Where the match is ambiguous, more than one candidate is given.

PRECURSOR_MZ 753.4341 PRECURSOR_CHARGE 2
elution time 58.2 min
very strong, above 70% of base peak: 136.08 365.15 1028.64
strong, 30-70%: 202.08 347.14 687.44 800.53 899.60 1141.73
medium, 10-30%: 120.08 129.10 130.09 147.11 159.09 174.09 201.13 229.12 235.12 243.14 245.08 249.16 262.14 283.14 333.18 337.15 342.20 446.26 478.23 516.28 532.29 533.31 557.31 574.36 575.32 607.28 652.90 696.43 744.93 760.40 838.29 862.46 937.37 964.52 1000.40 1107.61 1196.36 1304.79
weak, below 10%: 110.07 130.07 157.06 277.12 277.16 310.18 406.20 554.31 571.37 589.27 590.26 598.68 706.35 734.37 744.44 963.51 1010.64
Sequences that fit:
* NSYLEVLLKLADK [0.99]
Modified residues: none | Matched intensity: 71% | Backbone bonds with an ion: 11 of 12 | Species: Homo sapiens
Annotation: b3 (365.15), immonium Y (136.08), y9 (1028.64), y10 (1141.73), y8 (899.60), y7 (800.53), b2 (202.08), b3-H2O (347.14), y6 (687.44), y5 (574.36), y4 (446.26), y11++ (652.90), y11 (1304.79), y1-H2O (129.10), y2 (262.14), y1 (147.11), a2 (174.09), y3 (333.18), int(EV-CO) (201.13), b4 (478.23), prec-NH3++ (744.93), int(EV) (229.12), int(LEV) (342.20), b5 (607.28), a3 (337.15), y1-NH3 (130.09), int(YL-CO) (249.16), int(LE) (243.14), y10++ (571.37), int(YL) (277.16), b6 (706.35), int(YLE) (406.20), y9-H2O (1010.64), b5-NH3 (590.26), prec-H2O++ (744.44), b5-H2O (589.27)

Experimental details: The origin of the sample is Homo sapiens. The peptides result from digestion with trypsin. Fragmentation method: HCD.